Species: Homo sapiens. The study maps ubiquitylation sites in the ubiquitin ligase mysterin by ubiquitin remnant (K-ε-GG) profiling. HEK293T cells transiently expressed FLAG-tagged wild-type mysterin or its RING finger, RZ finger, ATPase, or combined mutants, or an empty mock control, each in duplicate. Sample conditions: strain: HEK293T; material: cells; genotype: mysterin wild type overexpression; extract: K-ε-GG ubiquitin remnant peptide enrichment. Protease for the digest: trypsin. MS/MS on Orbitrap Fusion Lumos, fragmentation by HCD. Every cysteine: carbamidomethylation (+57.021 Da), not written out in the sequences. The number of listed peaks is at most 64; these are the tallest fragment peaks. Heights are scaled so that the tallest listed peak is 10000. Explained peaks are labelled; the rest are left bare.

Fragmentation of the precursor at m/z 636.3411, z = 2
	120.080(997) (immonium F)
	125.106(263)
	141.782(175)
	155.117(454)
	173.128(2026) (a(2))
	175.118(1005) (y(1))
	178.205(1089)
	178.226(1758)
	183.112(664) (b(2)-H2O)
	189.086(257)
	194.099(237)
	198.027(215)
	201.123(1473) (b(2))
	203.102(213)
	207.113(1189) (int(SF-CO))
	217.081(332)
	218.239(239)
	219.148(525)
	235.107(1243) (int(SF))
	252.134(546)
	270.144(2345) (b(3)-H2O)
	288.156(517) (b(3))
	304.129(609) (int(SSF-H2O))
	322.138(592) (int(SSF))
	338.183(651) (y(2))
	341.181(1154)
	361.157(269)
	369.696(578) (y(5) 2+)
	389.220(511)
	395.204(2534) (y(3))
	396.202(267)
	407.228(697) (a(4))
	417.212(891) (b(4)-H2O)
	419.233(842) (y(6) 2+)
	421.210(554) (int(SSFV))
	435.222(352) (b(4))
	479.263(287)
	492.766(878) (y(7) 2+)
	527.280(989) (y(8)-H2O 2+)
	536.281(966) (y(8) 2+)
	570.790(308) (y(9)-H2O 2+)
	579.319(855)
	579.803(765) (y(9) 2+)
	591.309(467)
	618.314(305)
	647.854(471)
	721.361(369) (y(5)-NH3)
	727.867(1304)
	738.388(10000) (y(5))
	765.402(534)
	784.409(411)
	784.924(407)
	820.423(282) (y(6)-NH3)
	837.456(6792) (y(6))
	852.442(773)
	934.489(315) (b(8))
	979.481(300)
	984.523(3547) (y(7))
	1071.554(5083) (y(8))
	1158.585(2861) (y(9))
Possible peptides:
#1 LSSFVTK[+114.0429]GYR	99%
PTMs: a diglycine remnant of ubiquitin on K7
Formula: C57H90N16O17
Calculated monoisotopic mass: 1270.6670 Da
Precursor mass error: +0.5 ppm
Matched intensity: 78%
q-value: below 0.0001
Source protein: Multifunctional protein CAD (CAD, P27708)
Residues whose order the peaks leave open: T6-K7